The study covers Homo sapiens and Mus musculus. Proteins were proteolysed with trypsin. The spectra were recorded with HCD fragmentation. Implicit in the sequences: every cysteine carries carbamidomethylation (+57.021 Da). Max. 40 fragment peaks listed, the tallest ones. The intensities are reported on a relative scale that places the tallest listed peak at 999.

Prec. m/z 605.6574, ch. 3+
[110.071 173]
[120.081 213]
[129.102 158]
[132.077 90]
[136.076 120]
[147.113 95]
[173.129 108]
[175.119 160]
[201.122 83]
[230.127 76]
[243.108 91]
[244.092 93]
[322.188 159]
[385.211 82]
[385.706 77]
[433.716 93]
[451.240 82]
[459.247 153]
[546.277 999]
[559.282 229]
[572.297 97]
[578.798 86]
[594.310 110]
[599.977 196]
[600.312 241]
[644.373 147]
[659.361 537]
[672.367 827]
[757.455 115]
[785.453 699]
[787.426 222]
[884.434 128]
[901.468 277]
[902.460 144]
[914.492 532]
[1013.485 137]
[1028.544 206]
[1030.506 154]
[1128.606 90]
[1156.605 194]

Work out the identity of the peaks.
- 175.119: y1
- 322.188: y2
- 459.247: y3
- 230.127: y3^2
- 546.277: y4
- 659.361: y5
- 787.426: y6
- 901.468: y7
- 451.240: y7^2
- 1030.506: y8
- 572.297: y9^2
- 559.282: b5
- 672.367: b6
- 785.453: b7
- 914.492: b8
- 1028.544: b9
- 1156.605: b10
- 578.798: b10^2
- 385.211: y6-18^2
- 385.706: y6-17^2
- 884.434: y7-17
- 1013.485: y8-17
- 644.373: a6
- 757.455: a7
- 1128.606: a10
- 599.977: prec-17^3
- 173.129: LS-28 internal
- 201.122: LS internal
- 243.108: NQ internal
- 244.092: EN internal
- 110.071: immonium H
- 120.081: immonium F
- 600.312: prec-17^3+i

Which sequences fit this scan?
- DRLSSLLENQISHFR | 0.99

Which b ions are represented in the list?
b5, b6, b7, b8, b9 and b10.

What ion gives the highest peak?
The identity of the m/z 546.277 peak is y4: the last 4 residues (SHFR), charge 1+.

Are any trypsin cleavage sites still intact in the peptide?
1; cleavage was missed after R2.

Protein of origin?
Calcium-dependent secretion activator 2 (Cadps2, Q8BYR5, Mus musculus), residues 750 to 764.